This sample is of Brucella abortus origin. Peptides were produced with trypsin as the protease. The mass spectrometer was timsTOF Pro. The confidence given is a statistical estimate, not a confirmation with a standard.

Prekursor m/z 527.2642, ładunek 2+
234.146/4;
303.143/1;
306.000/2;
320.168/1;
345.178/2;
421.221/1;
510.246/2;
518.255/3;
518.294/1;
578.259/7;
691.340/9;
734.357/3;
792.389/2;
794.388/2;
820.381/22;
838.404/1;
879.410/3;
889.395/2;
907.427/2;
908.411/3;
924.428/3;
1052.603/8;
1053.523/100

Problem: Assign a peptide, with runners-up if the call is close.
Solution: YREELESK (confidence 99%)

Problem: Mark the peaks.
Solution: 1053.523 = precursor; 820.381 = b6; 691.340 = b5; 578.259 = b4; 234.146 = y2; 734.357 = y6; 518.255 = precursor-H2O 2+; 907.427 = b7; 345.178 = y3-H2O; 889.395 = b7-H2O; 792.389 = a6; 303.143 = b2-NH3; 421.221 = a3; 320.168 = b2

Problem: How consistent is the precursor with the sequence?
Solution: Calculated m/z 527.2642 implies an error of 0.0 ppm.